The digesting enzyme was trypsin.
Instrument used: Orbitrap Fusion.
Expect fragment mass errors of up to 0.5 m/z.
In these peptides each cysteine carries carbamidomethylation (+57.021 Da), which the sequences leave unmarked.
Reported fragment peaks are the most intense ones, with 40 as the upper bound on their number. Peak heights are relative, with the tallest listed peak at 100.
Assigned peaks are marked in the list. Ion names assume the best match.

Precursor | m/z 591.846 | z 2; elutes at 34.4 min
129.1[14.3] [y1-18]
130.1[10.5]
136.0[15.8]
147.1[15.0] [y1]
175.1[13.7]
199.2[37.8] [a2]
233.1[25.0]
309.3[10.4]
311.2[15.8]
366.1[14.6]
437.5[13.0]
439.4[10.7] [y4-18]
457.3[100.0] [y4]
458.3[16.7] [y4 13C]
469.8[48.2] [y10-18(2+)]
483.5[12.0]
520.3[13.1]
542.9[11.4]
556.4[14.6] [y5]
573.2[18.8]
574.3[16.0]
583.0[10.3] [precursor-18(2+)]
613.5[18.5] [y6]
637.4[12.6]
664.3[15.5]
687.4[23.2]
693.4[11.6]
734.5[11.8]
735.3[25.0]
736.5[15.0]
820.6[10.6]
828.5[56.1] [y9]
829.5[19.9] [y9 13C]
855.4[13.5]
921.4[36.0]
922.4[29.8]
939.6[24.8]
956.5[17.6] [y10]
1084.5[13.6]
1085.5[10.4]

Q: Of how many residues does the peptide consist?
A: Length: 12 residues.

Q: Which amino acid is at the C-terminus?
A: Lysine, written K.

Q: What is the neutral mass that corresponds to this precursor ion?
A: 1181.677 Da, obtained as 2 × (m/z − 1.00728).

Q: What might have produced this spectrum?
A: ILQGGTGVPNVK
Assignment confidence: 0.99